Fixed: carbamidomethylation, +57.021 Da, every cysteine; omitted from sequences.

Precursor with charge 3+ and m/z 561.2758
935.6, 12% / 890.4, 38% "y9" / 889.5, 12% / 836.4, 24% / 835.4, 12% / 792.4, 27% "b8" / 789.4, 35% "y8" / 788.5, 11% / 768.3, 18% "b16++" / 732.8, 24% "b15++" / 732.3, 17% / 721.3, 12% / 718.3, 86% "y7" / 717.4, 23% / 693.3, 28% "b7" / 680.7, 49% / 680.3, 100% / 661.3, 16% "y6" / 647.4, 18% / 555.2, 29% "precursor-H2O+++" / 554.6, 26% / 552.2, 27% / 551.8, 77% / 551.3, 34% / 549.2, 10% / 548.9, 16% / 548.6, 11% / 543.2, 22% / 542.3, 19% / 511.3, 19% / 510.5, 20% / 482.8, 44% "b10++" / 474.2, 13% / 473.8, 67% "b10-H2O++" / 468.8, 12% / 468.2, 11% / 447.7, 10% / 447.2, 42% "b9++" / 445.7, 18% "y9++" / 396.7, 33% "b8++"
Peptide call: HVGDLGNVTAGDDNVAK
Assignment confidence: near certain
Other candidates: -
Modified residues: none; Elemental formula: C69H112N22O27; Monoisotopic mass: 1680.8067 Da; Mass error: -0.7 ppm; Matched intensity: 45%; Bonds covered: 7 of 16; Order not shown by the fragments: H1-N7, D12-V15

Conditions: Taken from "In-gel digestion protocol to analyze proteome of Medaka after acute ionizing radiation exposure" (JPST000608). The peptides result from digestion with trypsin. Fragment tolerance: 0.5 m/z.